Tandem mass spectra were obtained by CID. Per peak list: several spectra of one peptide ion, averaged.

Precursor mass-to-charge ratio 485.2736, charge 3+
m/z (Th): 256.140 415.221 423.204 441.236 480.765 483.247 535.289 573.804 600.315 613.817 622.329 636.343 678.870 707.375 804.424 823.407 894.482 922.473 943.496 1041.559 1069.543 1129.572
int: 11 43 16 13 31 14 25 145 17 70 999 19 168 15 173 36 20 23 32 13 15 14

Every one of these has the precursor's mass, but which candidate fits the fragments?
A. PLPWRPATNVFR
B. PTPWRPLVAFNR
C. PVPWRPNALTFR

A; PLPWRPATNVFR.

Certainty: secure
Fragment ions: 415.221 (y10+++), 480.765 (y8++), 483.247 (int. PATNV), 535.289 (y4), 573.804 (y9++), 613.817 (y10-NH3++), 622.329 (y10++), 636.343 (y5), 678.870 (y11++), 707.375 (y6), 804.424 (y7), 943.496 (y8-NH3), 1129.572 (y9-NH3)